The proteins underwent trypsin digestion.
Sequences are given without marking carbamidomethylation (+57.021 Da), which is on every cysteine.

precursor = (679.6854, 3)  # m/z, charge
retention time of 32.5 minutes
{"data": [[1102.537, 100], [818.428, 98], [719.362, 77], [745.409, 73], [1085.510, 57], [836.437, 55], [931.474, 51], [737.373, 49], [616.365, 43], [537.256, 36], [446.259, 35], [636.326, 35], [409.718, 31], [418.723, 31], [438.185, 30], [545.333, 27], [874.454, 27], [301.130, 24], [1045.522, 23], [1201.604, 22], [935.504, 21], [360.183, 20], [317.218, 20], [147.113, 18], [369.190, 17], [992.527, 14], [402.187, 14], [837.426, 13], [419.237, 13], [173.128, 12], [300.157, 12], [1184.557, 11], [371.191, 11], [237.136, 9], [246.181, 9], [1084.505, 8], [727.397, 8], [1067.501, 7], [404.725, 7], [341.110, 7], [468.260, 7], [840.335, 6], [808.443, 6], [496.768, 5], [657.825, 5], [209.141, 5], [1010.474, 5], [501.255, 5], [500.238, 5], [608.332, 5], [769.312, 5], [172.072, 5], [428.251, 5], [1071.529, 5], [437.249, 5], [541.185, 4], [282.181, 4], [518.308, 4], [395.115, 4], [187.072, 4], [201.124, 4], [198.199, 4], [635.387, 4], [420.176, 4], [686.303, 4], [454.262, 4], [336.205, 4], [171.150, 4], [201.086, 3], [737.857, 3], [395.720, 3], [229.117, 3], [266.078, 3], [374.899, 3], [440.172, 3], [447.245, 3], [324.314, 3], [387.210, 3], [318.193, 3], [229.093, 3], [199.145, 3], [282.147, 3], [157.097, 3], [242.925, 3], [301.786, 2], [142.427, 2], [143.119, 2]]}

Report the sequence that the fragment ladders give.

The precursor, m/z 679.6854 with charge state 3+, has neutral mass 2036.034 Da.

y ions: C-terminus first, starting mass water plus a proton (19.018):
y1 147.113: +128.095 = K
y2 246.181: +99.068 = V
y3 317.218: +71.037 = A
y4 446.259: +129.041 = E
y5 545.333: +99.074 = V
y6 616.365: +71.032 = A
y7 745.409: +129.044 = E
y8 874.454: +129.045 = E
y9 931.474: +57.020 = G
y10 1045.522: +114.048 = N
y11 1102.537: +57.015 = G
y12 1201.604: +99.067 = V
From the last y ion to the whole peptide (MH+): 835.44 = a gap that this step does not resolve

The b series goes from the N-terminus, and its starting value is a proton (1.007):
b2 301.130: +300.123 = a gap that could be H + Y, or N + W
b3 438.185: +137.055 = H
b4 537.256: +99.071 = V
b5 636.326: +99.070 = V
b6 737.373: +101.047 = T
b7 836.437: +99.064 = V
b8 935.504: +99.067 = V
b9 992.527: +57.023 = G

What the steps support is {300.123}HVVTVVGNGEEAVEAVK; they leave the rest open.

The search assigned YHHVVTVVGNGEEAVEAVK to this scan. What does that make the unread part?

YH weighs 300.122, for the gap of 300.123.
Whole peptide: calculated 2036.033 Da, measured 2036.034.

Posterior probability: 0.99
Ion assignments: 147.113 y1, 246.181 y2, 317.218 y3, 446.259 y4, 545.333 y5, 616.365 y6, 745.409 y7, 874.454 y8, 931.474 y9, 1045.522 y10, 1102.537 y11, 1201.604 y12, 301.130 b2, 438.185 b3, 537.256 b4, 636.326 b5, 737.373 b6, 369.190 b6²⁺, 836.437 b7, 418.723 b7²⁺, 935.504 b8, 468.260 b8²⁺, 992.527 b9, 496.768 b9²⁺, 428.251 y4-H2O, 727.397 y7-H2O, 1085.510 y11-NH3, 420.176 b3-H2O, 719.362 b6-H2O, 360.183 b6-H2O²⁺, 818.428 b7-H2O, 409.718 b7-H2O²⁺, 737.857 b14-H2O²⁺, 608.332 a5, 808.443 a7, 157.097 VG internal, 171.150 VV-CO internal, 172.072 GN internal, 173.128 VT-CO internal, 187.072 GE internal, 199.145 VV internal, 201.086 EA internal, 201.124 VT internal, 209.141 HV-CO internal, 229.093 GNG internal, 229.117 VE internal, 237.136 HV internal, 300.157 EAV internal, 336.205 HVV internal, 371.191 AVEA internal, 437.249 HVVT internal